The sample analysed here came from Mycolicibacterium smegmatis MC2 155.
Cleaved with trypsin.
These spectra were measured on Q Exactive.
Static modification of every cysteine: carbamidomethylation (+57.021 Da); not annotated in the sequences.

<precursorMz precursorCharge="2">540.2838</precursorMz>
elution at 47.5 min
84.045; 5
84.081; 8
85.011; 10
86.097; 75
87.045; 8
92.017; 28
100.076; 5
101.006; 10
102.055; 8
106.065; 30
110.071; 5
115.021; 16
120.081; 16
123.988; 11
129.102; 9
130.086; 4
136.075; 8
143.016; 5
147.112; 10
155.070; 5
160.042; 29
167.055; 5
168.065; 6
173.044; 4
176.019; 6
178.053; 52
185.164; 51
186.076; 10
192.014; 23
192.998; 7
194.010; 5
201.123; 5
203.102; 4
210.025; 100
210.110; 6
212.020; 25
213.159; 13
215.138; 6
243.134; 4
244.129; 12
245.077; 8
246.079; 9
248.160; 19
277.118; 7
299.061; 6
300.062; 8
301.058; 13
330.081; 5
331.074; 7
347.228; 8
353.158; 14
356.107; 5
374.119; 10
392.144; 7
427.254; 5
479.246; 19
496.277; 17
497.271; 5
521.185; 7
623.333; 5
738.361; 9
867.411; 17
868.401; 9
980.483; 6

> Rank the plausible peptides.
VLEDEFVTK
Confidence: secure, 99%

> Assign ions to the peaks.
84.045  Imm-E-H2O
84.081  Imm-K-NH3
86.097  Imm-L/I
102.055  Imm-E
120.081  Imm-F
129.102  y1-H2O
130.086  y1-NH3
147.112  y1
185.164  a2
213.159  b2
248.160  y2
347.228  y3
356.107  internal EDE-H2O
374.119  internal EDE
392.144  internal DEF
521.185  internal EDEF
623.333  y5
738.361  y6
867.411  y7
980.483  y8

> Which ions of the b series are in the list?
b2.